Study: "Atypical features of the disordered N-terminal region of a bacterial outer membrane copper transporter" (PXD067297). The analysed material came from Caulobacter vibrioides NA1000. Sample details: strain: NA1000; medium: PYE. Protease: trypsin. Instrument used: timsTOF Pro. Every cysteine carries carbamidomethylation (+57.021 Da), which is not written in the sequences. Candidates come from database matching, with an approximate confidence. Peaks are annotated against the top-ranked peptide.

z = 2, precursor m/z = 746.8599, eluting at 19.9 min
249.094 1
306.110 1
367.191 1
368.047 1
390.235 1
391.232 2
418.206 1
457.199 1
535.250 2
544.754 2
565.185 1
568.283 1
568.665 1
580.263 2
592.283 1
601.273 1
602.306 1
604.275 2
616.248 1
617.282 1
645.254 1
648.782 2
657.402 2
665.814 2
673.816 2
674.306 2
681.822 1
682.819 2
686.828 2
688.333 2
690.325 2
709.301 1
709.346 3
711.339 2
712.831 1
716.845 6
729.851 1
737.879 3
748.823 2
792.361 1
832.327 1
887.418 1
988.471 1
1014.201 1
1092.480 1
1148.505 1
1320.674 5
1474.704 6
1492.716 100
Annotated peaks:
390.235,y3+
1320.674,y10+
604.275,b5+
887.418,b7+
988.471,b8+
673.816,b11++
709.346,y11-H2O++
1492.716,precursor+
Candidate sequences:
1. GDFQRPWTDKDK: high
Elemental formula: C66H97N19O21; Precursor mass error: -3.6 ppm; Matched intensity: 63%; Cleavages seen: 6 of 11; Species: Caulobacter vibrioides; Precursor neutral mass: 1491.705 Da; Residues whose order the peaks leave open: G1-D2, F3-R5, P6-W7, K10-D11